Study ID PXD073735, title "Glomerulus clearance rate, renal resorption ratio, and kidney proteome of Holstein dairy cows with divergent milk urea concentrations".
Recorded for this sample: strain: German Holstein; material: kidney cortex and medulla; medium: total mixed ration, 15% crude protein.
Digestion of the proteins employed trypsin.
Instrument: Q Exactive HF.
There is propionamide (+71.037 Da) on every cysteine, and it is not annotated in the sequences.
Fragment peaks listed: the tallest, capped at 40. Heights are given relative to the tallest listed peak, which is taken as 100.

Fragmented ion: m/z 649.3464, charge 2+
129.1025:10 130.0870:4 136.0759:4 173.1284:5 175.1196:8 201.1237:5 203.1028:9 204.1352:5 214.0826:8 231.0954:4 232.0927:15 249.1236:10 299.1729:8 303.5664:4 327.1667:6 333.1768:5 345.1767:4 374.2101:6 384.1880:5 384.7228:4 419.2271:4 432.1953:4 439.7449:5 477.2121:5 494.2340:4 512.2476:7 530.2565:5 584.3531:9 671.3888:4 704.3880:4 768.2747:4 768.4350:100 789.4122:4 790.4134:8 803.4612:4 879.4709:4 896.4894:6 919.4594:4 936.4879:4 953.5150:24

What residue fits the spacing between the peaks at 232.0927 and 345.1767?
The match is leucine or isoleucine (L/I): gap 113.0840, residue mass 113.0841.

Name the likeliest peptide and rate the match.
#1 SGSLGQPSPLAQR (0.99)

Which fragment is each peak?
173.1284 is internal-SL-CO, 175.1196 is y1, 201.1237 is internal-SL, 214.0826 is b3-H2O, 232.0927 is b3, 299.1729 is internal-LGQ, 327.1667 is b4-H2O, 345.1767 is b4, 374.2101 is y3, 384.1880 is b5-H2O, 384.7228 is y7^2+, 439.7449 is y8-H2O^2+, 512.2476 is b6-H2O, 530.2565 is b6, 584.3531 is y5, 671.3888 is y6, 768.4350 is y7, 879.4709 is y8-NH3, 896.4894 is y8, 936.4879 is y9-NH3, 953.5150 is y9

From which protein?
Tensin-1 (TNS1, Q9GLM4), residues 1266 to 1278.

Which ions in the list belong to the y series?
y1, y3, y5, y6, y7, y8 and y9.